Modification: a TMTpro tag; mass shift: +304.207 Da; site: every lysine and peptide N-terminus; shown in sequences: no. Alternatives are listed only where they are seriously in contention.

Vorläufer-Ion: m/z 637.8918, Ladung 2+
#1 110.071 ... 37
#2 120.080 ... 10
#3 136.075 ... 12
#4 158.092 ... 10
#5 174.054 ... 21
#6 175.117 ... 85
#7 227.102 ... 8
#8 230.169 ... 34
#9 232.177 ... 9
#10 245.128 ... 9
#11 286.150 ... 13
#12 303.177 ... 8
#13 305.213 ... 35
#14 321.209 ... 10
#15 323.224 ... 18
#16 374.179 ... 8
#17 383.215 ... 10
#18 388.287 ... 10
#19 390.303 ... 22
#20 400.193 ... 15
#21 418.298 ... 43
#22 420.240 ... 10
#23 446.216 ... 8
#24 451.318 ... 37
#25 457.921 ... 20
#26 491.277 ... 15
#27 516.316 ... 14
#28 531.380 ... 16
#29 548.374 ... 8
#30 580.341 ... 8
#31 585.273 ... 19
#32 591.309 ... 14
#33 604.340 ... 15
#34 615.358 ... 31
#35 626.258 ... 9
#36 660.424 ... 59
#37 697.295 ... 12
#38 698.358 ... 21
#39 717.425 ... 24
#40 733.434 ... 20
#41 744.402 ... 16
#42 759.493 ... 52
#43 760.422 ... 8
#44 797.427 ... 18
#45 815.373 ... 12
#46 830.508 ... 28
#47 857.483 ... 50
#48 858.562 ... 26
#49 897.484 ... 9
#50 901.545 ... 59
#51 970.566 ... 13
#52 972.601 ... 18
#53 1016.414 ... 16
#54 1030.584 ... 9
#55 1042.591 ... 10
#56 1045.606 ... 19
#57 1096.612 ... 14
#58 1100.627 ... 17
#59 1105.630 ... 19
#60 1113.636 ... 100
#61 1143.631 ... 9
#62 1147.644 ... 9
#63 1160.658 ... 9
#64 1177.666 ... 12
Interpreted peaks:
175.12	y1
303.18	y2
615.36	y5
744.40	y6
857.48	y7
418.30	b1
531.38	b2
660.42	b3
759.49	b4
858.56	b5
972.60	b6
158.09	y1-NH3
286.15	y2-NH3
400.19	y3-NH3
420.24	y7-H2O^2
390.30	a1
305.21	cleaved tag
Candidate sequences:
- LLEVVNQR [secure]
Mods: only the fixed ones
Monoisotopic mass: 1273.7679 Da
Taxon: Mus musculus
Neutral mass: 1273.769 Da
Residues the ladder does not order: none

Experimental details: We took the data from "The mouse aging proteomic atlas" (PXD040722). organism=Mus musculus. Experimental condition: strain: C57BL/6J; genotype: wild type; mixed in run: ages 6, 15, 24 and 30 months. Digestion was done with trypsin. The instrument used was Orbitrap Fusion Lumos.